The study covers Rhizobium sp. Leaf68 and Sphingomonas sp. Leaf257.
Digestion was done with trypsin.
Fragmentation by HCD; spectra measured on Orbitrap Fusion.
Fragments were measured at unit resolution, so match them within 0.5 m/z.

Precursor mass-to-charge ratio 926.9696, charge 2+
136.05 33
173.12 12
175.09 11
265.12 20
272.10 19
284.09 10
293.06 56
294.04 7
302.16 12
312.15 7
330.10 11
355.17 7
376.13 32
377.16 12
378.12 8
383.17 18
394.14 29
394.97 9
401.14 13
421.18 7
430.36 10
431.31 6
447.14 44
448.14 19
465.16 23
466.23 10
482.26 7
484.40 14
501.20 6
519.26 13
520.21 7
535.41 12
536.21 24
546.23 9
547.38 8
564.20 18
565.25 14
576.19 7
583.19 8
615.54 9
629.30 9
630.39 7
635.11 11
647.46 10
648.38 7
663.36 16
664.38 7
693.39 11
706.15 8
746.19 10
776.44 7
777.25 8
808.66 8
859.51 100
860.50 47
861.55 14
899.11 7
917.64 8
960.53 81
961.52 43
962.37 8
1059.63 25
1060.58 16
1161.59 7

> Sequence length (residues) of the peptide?
The peptide has 17 residues.

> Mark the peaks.
m/z 175.09: y1
m/z 265.12: a2
m/z 293.06: b2
m/z 376.13: b3-H2O
m/z 377.16: y3
m/z 394.14: b3
m/z 394.97: b3 13C
m/z 421.18: y8-H2O 2+
m/z 430.36: y8 2+
m/z 447.14: b4-H2O
m/z 465.16: b4
m/z 466.23: b4 13C
m/z 536.21: a5
m/z 546.23: b5-H2O
m/z 564.20: b5
m/z 663.36: y6
m/z 664.38: y6 13C
m/z 693.39: b6
m/z 776.44: b7-H2O
m/z 859.51: y8
m/z 860.50: y8 13C
m/z 960.53: y9
m/z 961.52: y9 13C
m/z 1059.63: y10
m/z 1060.58: y10 13C

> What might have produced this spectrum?
YETAVETVTPVQSATTR - 0.99